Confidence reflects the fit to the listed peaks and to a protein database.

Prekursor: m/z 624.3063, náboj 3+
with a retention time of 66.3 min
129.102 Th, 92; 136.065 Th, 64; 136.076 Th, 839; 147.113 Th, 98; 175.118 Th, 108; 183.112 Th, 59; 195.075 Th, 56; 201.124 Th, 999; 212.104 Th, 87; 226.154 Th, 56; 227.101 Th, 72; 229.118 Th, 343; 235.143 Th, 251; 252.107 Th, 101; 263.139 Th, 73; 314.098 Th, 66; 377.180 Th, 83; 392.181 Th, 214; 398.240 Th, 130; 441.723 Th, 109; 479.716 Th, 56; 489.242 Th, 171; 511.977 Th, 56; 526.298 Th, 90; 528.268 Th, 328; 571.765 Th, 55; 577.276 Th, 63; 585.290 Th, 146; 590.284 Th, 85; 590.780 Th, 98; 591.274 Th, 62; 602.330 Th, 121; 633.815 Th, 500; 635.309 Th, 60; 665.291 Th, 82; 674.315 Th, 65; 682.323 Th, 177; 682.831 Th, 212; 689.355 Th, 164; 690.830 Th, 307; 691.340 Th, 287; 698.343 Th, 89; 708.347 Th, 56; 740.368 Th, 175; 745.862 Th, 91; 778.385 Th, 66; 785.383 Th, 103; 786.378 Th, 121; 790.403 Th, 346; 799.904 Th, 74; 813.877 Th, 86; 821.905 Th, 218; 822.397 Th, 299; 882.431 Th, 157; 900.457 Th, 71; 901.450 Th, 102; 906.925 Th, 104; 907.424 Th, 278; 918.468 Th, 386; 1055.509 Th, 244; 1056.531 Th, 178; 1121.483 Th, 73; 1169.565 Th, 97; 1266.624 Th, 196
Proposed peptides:
#1 DLYVNPNHQTSLGQER (0.99)
PTMs: none
Elemental formula: C79H123N25O28
Matched intensity: 66%
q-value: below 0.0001
Precursor neutral mass: 1869.897 Da
Explained peaks: 136.076: immonium Y, 175.118: y1, 201.124: a2, 212.104: int(NP), 229.118: b2, 235.143: int(YV-CO), 252.107: int(NH), 263.139: int(YV), 377.180: int(YVN), 392.181: b3, 489.242: y4, 528.268: y9(2+), 585.290: y10(2+), 602.330: y5, 633.815: y11(2+), 682.323: y12-NH3(2+), 682.831: b12-H2O(2+), 689.355: y6, 690.830: y12(2+), 740.368: y13(2+), 790.403: y7, 821.905: y14(2+), 900.457: y8-H2O, 901.450: y8-NH3, 918.468: y8, 1055.509: y9, 1169.565: y10, 1266.624: y11

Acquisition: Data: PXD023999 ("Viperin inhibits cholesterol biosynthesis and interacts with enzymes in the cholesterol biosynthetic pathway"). Species of origin: Homo sapiens. Sample details: strain: HEK293T; material: cells; genotype: 3x-FLAG empty vector; treatment: anti-FLAG pull-down; extract: anti-FLAG immunoprecipitation. enzyme=trypsin. Spectra from Orbitrap Fusion, fragmentation method HCD.